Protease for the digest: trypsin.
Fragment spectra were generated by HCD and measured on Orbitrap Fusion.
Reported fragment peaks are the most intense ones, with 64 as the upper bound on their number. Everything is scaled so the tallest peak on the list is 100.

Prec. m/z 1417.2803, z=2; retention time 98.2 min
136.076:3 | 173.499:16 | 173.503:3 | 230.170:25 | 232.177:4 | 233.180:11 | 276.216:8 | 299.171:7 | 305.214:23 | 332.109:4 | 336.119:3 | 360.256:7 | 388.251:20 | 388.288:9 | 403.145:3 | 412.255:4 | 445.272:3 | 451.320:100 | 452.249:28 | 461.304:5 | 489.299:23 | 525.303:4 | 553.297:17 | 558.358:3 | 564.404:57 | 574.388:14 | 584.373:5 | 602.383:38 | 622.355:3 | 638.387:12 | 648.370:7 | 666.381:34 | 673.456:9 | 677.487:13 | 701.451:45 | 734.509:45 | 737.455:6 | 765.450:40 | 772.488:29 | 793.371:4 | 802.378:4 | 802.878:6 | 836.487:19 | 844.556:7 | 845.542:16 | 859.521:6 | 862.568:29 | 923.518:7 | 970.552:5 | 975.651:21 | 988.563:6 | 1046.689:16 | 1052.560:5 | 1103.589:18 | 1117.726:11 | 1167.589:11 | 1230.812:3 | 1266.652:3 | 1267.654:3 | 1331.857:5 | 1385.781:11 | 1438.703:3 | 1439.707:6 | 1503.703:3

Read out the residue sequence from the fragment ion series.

Precursor m/z 1417.2803 at 2+ works out to 2832.546 Da neutral mass.

y series, C-terminal residue first, counted from water plus a proton (19.018):
y1 451.320: +432.302 = K(+304.21)
y2 564.404: +113.084 = L/I
y3 677.487: +113.083 = L/I
y4 734.509: +57.022 = G
y5 862.568: +128.059 = Q
y6 975.651: +113.083 = L/I
y7 1046.689: +71.038 = A
y8 1117.726: +71.037 = A
y9 1230.812: +113.086 = L/I
y10 1331.857: +101.045 = T
Last y ion to whole peptide (MH+): 1501.70 = unidentified residues

In the b series, reading runs from the N-terminus and begins at a proton (1.007):
b1 452.249: +451.242 = M(+15.99) with the terminal +304.21
b2 553.297: +101.048 = T
b3 666.381: +113.084 = L/I
b4 765.450: +99.069 = V
b5 836.487: +71.037 = A
b6 923.518: +87.031 = S
b7 1052.560: +129.042 = E
b8 1167.589: +115.029 = D

From b 1167.589, y 1331.857 and the neutral mass: 335.11 = unidentified residues

Reading, N- to C-terminus: (+304.21)-M(+15.99)TLVASED<335.11>TLAALQGLLK(+304.21) (unresolved stretches are given as masses). Mass does not tell L from I, so L stands for either.

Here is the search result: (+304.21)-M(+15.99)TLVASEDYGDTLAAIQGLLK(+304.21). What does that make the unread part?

335.11 Da is YGD, whose residues add up to 335.112.
Total: 2832.544 Da calculated, 2832.546 Da from the precursor.

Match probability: 0.99
Matched peaks: 451.320 y1, 564.404 y2, 734.509 y4, 701.451 b4-64, 765.450 b4, 602.383 b3-64, 666.381 b3, 772.488 b5-64, 862.568 y5, 452.249 b1, 489.299 b2-64, 305.214 cleaved tag, 975.651 y6, 836.487 b5, 1103.589 b8-64, 553.297 b2, 1046.689 y7, 845.542 y5-17, 677.487 y3, 638.387 a3, 1167.589 b8, 1117.726 y8, 648.370 b3-18, 923.518 b6, 299.171 int. IQG, 737.455 a4, 988.563 b7-64, 859.521 b6-64, 1052.560 b7, 1331.857 y10, 525.303 a2, 412.255 int. IQGL, 332.109 int. SED, 1230.812 y9, 403.145 int. ASED, 1438.703 b11-64, 1267.654 b9-64+i, 136.076 imm. Y, 336.119 int. DYG, 1266.652 b9-64